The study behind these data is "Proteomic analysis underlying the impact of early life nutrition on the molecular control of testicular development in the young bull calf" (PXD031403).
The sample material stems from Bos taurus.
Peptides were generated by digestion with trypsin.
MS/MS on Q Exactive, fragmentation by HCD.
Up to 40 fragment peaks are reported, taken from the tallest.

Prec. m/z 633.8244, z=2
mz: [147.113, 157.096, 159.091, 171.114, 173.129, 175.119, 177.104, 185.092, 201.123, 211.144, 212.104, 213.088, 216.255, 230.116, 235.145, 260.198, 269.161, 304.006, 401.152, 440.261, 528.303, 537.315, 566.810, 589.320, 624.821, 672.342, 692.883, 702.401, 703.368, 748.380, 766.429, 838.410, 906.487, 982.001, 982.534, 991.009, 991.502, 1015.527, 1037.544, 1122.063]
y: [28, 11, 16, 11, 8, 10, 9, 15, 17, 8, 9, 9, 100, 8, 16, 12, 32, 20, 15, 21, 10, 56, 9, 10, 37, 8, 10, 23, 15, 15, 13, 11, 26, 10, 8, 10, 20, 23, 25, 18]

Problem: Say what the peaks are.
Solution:
147.113 y1
260.198 y2
589.320 y5
702.401 y6
906.487 y8
1037.544 y9
230.116 b2
212.104 b2-H2O
213.088 b2-NH3
401.152 b4-NH3
624.821 precursor-H2O(2+)

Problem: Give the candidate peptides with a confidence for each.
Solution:
#1 QTMGFLEEALK [0.99]

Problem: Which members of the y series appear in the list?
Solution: y1, y2, y5, y6, y8 and y9.

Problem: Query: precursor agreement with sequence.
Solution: Against the calculated m/z of 633.8236, the error is +1.3 ppm.